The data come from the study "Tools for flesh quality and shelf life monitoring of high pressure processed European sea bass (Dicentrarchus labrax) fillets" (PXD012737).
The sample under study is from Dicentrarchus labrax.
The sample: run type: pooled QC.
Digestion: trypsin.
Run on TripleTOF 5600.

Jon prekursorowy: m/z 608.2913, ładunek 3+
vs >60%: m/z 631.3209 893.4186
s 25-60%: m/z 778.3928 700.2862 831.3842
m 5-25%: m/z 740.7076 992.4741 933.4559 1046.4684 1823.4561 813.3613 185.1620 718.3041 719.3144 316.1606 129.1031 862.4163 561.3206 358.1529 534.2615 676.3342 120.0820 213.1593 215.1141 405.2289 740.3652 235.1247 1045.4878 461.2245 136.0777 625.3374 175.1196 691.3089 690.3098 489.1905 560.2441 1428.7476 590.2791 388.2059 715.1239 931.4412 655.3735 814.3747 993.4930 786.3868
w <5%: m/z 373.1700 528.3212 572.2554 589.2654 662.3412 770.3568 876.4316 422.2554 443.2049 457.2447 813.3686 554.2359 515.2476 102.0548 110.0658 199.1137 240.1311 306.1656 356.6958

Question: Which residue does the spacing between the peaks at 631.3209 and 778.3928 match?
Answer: Gap 147.0719: phenylalanine (F), residue mass 147.0684.

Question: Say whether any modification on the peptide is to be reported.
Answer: None to report.

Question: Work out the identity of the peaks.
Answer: 175.1196: y1+ +R, 405.2289: y3+ +VM, 534.2615: y4+ +E, 631.3209: y5+ +P, 316.1606: y5++, 778.3928: y6+ +F, 893.4186: y7+ +D, 992.4741: y8+ +V, 358.1529: b3+ +GHY, 489.1905: b4+ +M, 718.3041: b7+ +AGT, 831.3842: b8+ +L, 1045.4878: b10+ +VD, 388.2059: y3-NH3+, 700.2862: b7-H2O+, 813.3686: b8-H2O+, 213.1593: internal LV, 102.0548: E immonium, 120.0820: F immonium, 136.0777: Y immonium

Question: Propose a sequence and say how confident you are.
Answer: GHYMAGTLVDFPEVMR
Confidence: secure

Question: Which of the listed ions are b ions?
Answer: b3, b4, b7, b8 and b10.

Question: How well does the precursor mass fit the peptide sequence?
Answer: Expected m/z 608.2920; deviation -1.2 ppm.

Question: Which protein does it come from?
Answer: Nebulin (NEB, A0A8C4F3W3), residues 4178 to 4193.

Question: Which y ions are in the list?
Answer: y1, y3, y4, y5, y6, y7 and y8.